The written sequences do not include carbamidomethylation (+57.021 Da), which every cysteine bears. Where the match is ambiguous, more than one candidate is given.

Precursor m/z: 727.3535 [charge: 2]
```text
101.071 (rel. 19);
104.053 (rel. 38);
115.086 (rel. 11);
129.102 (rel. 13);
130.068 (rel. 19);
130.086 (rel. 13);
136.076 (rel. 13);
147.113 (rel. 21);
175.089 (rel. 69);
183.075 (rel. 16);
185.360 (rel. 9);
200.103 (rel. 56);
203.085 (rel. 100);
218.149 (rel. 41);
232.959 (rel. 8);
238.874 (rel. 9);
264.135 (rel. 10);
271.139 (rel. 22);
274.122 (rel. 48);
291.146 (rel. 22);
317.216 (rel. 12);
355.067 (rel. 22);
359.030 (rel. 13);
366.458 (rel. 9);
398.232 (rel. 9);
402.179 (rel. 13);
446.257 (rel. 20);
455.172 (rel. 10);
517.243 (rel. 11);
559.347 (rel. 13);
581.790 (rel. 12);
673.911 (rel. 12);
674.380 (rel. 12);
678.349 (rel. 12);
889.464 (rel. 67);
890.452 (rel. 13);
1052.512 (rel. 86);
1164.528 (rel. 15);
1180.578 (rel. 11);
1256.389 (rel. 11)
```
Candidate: MAAQYTNDIEVAK (secure)
Mods: none
Share of listed intensity explained: 74%
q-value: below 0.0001
Measured neutral mass: 1452.692 Da
Matched peaks: b2 (203.09), y9 (1052.51), a2 (175.09), y8 (889.46), int. AQ (200.10), b3 (274.12), y2 (218.15), immonium M (104.05), int. AAQ (271.14), y1 (147.11), y4 (446.26), immonium Q (101.07), immonium Y (136.08), y5 (559.35), y1-H2O (129.10), b4 (402.18), y1-NH3 (130.09), y3 (317.22), y10-H2O 2+ (581.79), y6 (674.38), y10 (1180.58)

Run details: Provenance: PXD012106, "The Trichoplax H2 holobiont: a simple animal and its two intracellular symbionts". The sample was sourced from Trichoplax sp. H2. Experimental condition: material: whole animals. The proteins underwent trypsin digestion. The peptide ions were fragmented by HCD; the mass spectrometer was Q Exactive.